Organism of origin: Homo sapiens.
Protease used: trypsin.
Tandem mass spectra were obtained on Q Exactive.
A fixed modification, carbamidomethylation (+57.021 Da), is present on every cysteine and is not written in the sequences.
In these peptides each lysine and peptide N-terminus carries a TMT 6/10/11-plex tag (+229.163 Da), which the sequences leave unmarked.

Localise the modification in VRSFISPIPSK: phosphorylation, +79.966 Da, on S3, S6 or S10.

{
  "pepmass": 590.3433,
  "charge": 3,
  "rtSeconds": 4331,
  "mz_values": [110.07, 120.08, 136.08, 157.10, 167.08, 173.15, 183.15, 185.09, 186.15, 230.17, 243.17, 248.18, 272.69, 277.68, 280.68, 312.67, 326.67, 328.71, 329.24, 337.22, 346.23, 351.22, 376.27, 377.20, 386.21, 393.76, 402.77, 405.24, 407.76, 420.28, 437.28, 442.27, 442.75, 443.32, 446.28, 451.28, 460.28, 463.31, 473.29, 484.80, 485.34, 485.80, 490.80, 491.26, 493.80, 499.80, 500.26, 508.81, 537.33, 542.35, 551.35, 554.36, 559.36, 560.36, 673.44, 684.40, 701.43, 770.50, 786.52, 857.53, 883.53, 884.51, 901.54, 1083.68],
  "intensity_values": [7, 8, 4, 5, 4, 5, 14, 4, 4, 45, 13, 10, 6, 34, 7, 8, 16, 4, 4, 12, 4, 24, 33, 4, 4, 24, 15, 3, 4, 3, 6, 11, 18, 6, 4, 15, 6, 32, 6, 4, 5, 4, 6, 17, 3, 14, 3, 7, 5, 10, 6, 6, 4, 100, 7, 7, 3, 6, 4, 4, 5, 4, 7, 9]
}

Position of the modification: S3. Written out: VRS(ph)FISPIPSK. The ions b3 2+ at 326.67 and y6 at 857.53 fit S3 and not S6. There is a fit between b3 2+ at 326.67, y2 at 463.31 and y3 at 560.36 and S3, and none between b3 2+ at 326.67, y2 at 463.31 and y3 at 560.36 and S10.

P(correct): 99%
Matched peaks: imm(F) at 120.08, int. SP-CO at 157.10, int. SP-H2O at 167.08, int. SP at 185.09, intact tag at 230.17, b2 2+ at 243.17, b3-H3PO4 2+ at 277.68, y3 2+ at 280.68, b3 2+ at 326.67, b1 at 329.24, b4-H3PO4 2+ at 351.22, y1 at 376.27, b5-H3PO4 2+ at 407.76, y2-NH3 at 446.28, b6-H3PO4 2+ at 451.28, y2 at 463.31, b2 at 485.34, b6-H2O 2+ at 491.26, b7-H3PO4 2+ at 499.80, b6 2+ at 500.26, y3-H2O at 542.35, b3-H3PO4 at 554.36, y3 at 560.36, y4 at 673.44, b4-H3PO4 at 701.43, y5 at 770.50, y6 at 857.53, b6-H3PO4 at 901.54